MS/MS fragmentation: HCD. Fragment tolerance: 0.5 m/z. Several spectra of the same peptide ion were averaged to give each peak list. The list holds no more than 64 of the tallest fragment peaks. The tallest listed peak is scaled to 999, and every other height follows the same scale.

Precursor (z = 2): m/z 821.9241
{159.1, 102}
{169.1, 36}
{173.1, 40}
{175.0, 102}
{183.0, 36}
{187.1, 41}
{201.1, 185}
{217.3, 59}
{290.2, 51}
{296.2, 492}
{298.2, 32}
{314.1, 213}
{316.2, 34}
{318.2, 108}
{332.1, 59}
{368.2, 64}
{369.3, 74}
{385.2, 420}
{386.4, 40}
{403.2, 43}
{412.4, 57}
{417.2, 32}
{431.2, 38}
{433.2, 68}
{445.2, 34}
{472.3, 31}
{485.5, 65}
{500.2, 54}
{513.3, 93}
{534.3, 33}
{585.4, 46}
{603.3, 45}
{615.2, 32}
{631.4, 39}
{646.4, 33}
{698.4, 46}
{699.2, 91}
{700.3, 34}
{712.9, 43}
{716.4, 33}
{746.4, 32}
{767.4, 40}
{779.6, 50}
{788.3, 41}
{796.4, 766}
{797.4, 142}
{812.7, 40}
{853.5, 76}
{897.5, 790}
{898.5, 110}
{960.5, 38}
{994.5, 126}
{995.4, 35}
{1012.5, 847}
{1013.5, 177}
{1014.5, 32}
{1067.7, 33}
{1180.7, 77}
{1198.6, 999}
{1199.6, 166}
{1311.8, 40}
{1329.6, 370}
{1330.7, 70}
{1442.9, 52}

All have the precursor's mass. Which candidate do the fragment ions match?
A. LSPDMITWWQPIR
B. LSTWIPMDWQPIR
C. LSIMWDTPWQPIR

Answer: C (LSIMWDTPWQPIR). The b and y ion matches total 7 for A, 7 for B and 15 for C.

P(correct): 0.99
Fragment assignments:
y1 175.0
y3 385.2
y4 513.3
y5 699.2
y6 796.4
y7 897.5
y8 1012.5
y9 1198.6
y10 1329.6
b2 201.1
b3 314.1
b4 445.2
b5 631.4
b6 746.4
y3-NH3 368.2
y8-H2O 994.5
y9-H2O 1180.7
b2-H2O 183.0
b3-H2O 296.2
a2 173.1
a4 417.2
a5 603.3
imm W 159.1
y3 13C 386.4
y5 13C 700.3
y6 13C 797.4
y7 13C 898.5
y8 13C 1013.5
y9 13C 1199.6
y10 13C 1330.7